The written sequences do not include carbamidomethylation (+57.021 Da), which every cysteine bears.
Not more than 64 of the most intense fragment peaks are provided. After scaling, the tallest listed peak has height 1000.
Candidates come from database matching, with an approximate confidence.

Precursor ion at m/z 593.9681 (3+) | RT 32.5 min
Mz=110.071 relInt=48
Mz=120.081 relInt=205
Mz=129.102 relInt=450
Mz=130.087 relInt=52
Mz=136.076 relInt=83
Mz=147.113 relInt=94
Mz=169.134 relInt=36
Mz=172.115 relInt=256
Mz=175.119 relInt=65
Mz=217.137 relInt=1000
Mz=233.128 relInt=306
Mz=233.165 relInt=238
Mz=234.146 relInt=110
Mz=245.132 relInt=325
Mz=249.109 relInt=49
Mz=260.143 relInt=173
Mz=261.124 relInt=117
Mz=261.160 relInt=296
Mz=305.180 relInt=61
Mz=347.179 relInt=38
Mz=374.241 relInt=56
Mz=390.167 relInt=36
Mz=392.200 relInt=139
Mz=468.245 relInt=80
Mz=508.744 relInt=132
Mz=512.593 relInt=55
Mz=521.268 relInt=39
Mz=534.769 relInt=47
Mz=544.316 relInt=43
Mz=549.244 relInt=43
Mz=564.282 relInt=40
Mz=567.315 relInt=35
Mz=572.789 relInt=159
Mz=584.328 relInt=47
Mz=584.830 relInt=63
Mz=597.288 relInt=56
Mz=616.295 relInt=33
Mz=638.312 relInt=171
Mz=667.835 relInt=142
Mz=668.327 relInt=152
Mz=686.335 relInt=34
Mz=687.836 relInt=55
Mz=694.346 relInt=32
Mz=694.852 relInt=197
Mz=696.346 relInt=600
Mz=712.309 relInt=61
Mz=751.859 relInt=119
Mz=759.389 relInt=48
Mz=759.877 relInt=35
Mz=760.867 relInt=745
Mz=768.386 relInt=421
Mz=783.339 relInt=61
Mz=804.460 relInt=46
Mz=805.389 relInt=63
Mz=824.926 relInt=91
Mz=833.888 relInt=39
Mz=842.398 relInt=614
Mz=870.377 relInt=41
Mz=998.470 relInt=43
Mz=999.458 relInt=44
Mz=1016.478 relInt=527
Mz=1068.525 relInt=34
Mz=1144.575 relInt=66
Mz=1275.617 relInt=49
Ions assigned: y1 +K (147.11), y2 +S (234.15), y3 +A (305.18), y4 +Y (468.25), y5 +E (597.29), y6 +A (668.33), y7 +H (805.39), y9 +PN (1016.48), y9^2 (508.74), y10 +K (1144.58), y10^2 (572.79), y11 +M (1275.62), y11^2 (638.31), y12^2 +L (694.85), y13^2 +F (768.39), y13^3 (512.59), y14^2 +L (824.93), b2 +ML (245.13), b3 +F (392.20), y1-18 (129.10), y1-17 (130.09), y9-18 (998.47), y9-17 (999.46), y10-17^2 (564.28), y12-17^2 (686.34), y13-18^2 (759.39), y13-17^2 (759.88), a2 (217.14), int LF-28 (233.17), int MK (260.14), int LF (261.16), int LFL (374.24), int PNHAE (549.24), int PNHAEY (712.31), H immonium (110.07), F immonium (120.08), Y immonium (136.08)
Likeliest peptide: MLFLMKPNHAEYASK
Certainty: high
Other contenders: none close
Precursor mass error: -1.3 ppm
Explained intensity: 61%
Cleavages seen: 13 of 14
Order taken from the database: P7-N8

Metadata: The data were collected using HCD fragmentation. Source: synthetic peptides.